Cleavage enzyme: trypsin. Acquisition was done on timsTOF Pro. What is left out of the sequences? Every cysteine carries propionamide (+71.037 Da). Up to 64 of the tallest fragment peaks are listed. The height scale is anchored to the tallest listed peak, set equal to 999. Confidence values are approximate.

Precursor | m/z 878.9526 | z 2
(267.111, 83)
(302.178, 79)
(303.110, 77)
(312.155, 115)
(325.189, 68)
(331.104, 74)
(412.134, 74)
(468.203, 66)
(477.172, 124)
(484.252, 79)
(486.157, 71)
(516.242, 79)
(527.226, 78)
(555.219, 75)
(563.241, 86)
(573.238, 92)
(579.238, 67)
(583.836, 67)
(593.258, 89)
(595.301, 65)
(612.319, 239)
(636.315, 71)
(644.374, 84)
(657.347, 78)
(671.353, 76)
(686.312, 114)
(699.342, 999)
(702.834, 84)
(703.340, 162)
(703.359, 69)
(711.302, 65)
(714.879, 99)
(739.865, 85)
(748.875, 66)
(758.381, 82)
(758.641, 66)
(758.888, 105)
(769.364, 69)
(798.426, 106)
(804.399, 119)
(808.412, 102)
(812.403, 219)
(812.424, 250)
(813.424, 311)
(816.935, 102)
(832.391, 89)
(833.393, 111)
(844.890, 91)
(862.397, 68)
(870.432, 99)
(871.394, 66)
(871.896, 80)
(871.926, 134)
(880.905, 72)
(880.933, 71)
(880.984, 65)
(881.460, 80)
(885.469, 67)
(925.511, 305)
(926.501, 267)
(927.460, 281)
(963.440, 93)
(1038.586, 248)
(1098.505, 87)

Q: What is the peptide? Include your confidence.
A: ELSSCQLLISQHEAK (prob. 0.99)

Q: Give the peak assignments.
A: 484.252 y4, 612.319 y5, 699.342 y6, 812.424 y7, 925.511 y8, 1038.586 y9, 583.836 y10 2+, 832.391 b7, 748.875 y13-H2O 2+, 312.155 b3-H2O, 573.238 b5-H2O, 927.460 b8-H2O, 804.399 a7, 870.432 precursor-NH3 2+

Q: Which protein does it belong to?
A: Kinesin heavy chain isoform 5A (KIF5A, Q12840), residues 625 to 639.

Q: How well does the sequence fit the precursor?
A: Referenced to the computed m/z of 878.9485, the error is +4.6 ppm.

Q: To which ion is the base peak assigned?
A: m/z 699.342 is labelled y6, which refers to the last 6 residues (SQHEAK), charge 1+.

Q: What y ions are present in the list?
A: y4, y5, y6, y7, y8, y9 and y10.